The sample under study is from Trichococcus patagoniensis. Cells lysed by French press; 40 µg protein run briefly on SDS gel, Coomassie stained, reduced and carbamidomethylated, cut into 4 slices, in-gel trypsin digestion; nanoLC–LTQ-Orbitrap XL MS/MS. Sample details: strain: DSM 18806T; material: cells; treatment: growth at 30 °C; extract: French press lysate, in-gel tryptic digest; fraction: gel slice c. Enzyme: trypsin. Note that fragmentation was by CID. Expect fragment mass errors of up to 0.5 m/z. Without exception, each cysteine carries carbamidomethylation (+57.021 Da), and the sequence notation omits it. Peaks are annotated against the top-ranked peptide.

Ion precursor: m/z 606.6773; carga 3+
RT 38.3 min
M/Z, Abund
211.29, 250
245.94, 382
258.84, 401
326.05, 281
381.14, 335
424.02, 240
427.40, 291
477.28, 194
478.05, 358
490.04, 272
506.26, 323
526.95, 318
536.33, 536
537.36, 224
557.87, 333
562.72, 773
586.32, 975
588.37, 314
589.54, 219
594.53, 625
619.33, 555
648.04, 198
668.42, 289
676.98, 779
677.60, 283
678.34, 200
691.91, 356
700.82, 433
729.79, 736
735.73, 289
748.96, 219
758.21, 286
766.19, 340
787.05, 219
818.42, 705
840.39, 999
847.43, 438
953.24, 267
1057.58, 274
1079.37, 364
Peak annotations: 245.94 y(2), 619.33 y(7), 766.19 y(8), 490.04 y(10)++, 594.53 y(12)++, 840.39 b(8), 953.24 b(9), 526.95 b(10)++, 729.79 b(14)++, 758.21 b(15)++, 787.05 b(16)++, 424.02 y(9)-H2O++, 477.28 b(9)++ or y(14)+++
Sequence: ATSEKLPIIVFTASGGAR
Confidence: 99%
PTMs: none | Matched intensity: 34% | Backbone bonds with an ion: 8 of 17 | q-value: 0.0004 | Organism: Trichococcus patagoniensis | Residues whose order the peaks leave open: A1-L6, P7-I8, T12-S14, A17-R18